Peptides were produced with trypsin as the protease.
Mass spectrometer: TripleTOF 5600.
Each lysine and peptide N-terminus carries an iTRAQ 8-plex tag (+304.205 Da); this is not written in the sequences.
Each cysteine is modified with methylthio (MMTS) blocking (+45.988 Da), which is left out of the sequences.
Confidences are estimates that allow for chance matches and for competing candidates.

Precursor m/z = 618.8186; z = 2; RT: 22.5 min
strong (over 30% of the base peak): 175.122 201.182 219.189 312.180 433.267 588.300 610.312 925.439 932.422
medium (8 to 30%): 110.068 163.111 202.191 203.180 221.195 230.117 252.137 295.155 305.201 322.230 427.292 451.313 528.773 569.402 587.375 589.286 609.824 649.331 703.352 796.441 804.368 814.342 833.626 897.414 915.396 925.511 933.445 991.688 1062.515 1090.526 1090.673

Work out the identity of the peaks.
y1 175.122, y2 312.180, y4 588.300, y6 804.368, b1 433.267, b5 925.439, b6 1062.515, y2-NH3 295.155, parent-H2O++ 609.824, parent-NH3++ 610.312

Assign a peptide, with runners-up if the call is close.
  QTDFEHR (prob. 85%)